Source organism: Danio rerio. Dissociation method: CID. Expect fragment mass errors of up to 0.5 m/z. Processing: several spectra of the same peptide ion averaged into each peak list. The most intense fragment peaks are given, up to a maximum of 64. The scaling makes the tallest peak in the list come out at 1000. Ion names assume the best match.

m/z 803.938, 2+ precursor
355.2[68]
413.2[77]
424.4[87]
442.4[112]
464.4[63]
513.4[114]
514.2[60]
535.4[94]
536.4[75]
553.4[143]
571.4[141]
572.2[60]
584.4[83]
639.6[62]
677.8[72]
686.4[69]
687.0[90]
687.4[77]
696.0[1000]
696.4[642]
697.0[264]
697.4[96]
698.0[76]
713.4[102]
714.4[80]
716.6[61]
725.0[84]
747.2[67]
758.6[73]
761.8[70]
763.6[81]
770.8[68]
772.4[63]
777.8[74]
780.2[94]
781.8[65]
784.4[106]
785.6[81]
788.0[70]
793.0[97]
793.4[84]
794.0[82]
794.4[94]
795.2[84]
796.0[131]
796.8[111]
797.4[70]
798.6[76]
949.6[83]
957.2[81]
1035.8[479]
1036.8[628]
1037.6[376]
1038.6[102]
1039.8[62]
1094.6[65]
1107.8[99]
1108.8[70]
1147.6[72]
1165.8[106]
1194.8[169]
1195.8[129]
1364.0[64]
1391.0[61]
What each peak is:
y4 442.4
y5 513.4
y6 584.4
y7 713.4
y10 1036.8
y11 1107.8
y12 1194.8
y14 1391.0
y14 2+ 696.0
b4 413.2
b6 571.4
b11 1094.6
b12 1165.8
y4-H2O 424.4
y14-H2O 2+ 687.0
b6-H2O 553.4
b8-H2O 763.6
y11 13C 1108.8
y12 13C 1195.8
Best hit: SEPVSAPLIEAAPTPK
Est. probability: 99%
Elemental formula: C72H119N17O24; Explained intensity: 40%